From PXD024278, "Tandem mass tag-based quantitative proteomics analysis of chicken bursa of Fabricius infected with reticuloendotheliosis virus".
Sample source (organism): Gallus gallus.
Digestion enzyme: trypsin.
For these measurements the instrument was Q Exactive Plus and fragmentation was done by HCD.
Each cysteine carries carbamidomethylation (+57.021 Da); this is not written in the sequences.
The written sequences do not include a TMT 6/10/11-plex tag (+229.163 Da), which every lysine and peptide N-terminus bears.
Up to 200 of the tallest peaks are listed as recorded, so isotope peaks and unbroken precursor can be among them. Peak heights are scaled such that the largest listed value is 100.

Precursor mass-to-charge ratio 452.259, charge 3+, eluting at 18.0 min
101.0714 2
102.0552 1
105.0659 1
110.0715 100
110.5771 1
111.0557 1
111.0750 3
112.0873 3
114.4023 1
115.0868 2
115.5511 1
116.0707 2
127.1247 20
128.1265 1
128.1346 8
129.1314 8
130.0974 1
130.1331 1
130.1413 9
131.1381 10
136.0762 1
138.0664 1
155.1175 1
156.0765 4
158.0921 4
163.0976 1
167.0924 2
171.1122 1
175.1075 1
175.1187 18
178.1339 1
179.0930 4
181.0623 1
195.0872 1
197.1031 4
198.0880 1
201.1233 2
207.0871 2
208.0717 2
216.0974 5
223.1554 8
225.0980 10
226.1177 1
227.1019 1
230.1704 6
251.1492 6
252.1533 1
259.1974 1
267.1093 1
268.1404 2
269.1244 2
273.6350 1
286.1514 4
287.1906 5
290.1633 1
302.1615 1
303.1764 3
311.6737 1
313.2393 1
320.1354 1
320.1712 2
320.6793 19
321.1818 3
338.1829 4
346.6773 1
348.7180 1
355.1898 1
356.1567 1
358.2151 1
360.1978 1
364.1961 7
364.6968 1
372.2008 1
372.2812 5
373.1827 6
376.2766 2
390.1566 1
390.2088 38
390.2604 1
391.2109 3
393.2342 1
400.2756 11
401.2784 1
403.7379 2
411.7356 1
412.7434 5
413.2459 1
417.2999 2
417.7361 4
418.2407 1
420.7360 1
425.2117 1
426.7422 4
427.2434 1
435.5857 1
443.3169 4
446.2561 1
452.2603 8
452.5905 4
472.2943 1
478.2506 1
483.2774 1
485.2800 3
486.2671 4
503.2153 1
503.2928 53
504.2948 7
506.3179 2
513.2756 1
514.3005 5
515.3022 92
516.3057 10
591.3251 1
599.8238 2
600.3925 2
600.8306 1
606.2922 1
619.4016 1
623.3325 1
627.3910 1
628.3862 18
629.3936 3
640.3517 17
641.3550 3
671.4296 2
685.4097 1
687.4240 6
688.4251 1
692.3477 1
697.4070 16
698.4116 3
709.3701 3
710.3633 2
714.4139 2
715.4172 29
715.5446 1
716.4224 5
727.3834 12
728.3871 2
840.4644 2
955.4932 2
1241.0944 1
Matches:
  GLDISHLSQR (99%)
Elemental formula: C55[13C]4H100N17[15N]O18; Calculated monoisotopic mass: 1353.7568 Da; Share of listed intensity explained: 88%; Backbone bonds with an ion: 9 of 9; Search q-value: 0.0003; Neutral mass: 1353.755 Da
Assignments: 175.1187 is y1 | 303.1764 is y2 | 390.2088 is y3 | 503.2928 is y4 | 640.3517 is y5 | 320.6793 is y5²⁺ | 727.3834 is y6 | 364.1961 is y6²⁺ | 840.4644 is y7 | 420.7360 is y7²⁺ | 955.4932 is y8 | 478.2506 is y8²⁺ | 287.1906 is b1 | 400.2756 is b2 | 515.3022 is b3 | 628.3862 is b4 | 715.4172 is b5 | 426.7422 is b6²⁺ | 158.0921 is y1-NH3 | 286.1514 is y2-NH3 | 372.2008 is y3-H2O | 373.1827 is y3-NH3 | 485.2800 is y4-H2O | 486.2671 is y4-NH3 | 311.6737 is y5-H2O²⁺ | 709.3701 is y6-H2O | 710.3633 is y6-NH3 | 355.1898 is y6-H2O²⁺ | 411.7356 is y7-H2O²⁺ | 697.4070 is b5-H2O | 417.7361 is b6-H2O²⁺ | 259.1974 is a1 | 372.2812 is a2 | 600.3925 is a4 | 687.4240 is a5 | 446.2561 is p-H2O³⁺ | 452.2603 is p³⁺ | 197.1031 is internal SH-CO | 198.0880 is internal SQ-H2O | 201.1233 is internal IS | 207.0871 is internal SH-H2O | 216.0974 is internal SQ | 223.1554 is internal HL-CO | 225.0980 is internal SH | 251.1492 is internal HL | 320.1712 is internal ISH-H2O | 338.1829 is internal ISH | 425.2117 is internal SHLS | 101.0714 is imm. Q | 110.0715 is imm. H | 112.0873 is imm. R-NH3 | 230.1704 is tag ion | 127.1247 is reporter ion | 128.1265 is reporter ion | 128.1346 is reporter ion | 129.1314 is reporter ion | 130.1331 is reporter ion | 130.1413 is reporter ion | 131.1381 is reporter ion | 111.0750 is imm. H M+1 | 252.1533 is internal HL M+1 | 321.1818 is y5²⁺ M+1 | 364.6968 is y6²⁺ M+1 | 391.2109 is y3 M+1 | 401.2784 is b2 M+1 | 418.2407 is b6-H2O²⁺ M+1 | 427.2434 is b6²⁺ M+1 | 452.5905 is p³⁺ M+1 | 504.2948 is y4 M+1 | 516.3057 is b3 M+1 | 629.3936 is b4 M+1 | 641.3550 is y5 M+1 | 688.4251 is a5 M+1 | 698.4116 is b5-H2O M+1 | 716.4224 is b5 M+1 | 728.3871 is y6 M+1